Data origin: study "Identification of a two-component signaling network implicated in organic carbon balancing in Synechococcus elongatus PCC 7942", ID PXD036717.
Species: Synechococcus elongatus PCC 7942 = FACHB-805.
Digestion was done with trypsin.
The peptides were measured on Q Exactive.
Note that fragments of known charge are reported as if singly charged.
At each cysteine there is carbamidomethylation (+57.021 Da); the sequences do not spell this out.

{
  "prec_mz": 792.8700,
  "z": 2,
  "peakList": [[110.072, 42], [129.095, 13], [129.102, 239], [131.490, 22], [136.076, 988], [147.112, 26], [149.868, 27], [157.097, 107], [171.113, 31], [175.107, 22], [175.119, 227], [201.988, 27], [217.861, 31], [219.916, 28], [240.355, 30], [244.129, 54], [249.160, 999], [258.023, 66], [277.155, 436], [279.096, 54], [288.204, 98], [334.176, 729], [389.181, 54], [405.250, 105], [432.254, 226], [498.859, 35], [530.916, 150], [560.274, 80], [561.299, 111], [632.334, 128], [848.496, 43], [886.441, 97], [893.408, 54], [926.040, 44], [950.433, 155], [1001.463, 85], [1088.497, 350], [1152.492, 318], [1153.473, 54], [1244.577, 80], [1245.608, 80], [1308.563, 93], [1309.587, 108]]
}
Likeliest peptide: YLGVSDGNM(+15.99)AEGSLR
Estimated probability: 0.99
Alternative assignments: none
Formula: C65H105N19O25S | Calculated monoisotopic mass: 1583.7250 Da | Share of listed intensity explained: 84% | Cleavages seen: 10 of 14 | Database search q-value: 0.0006 | Order not shown by the fragments: Y1-L2, S5-D6, N8-M9, G12-S13
Matched peaks: 249.160: a2, 136.076: immonium Y, 334.176: b3, 277.155: b2, 1088.497: y11-CH4SO, 1152.492: y11, 129.102: GV-CO internal, 175.119: y1, 432.254: y4, 950.433: y9, 632.334: y6, 561.299: y5, 157.097: GV internal, 288.204: y2, 886.441: y9-CH4SO, 1308.563: y13, 1001.463: y10-CH4SO, 1244.577: y13-CH4SO, 244.129: GVS internal, 1153.473: b11, 893.408: y8, 171.113: LG internal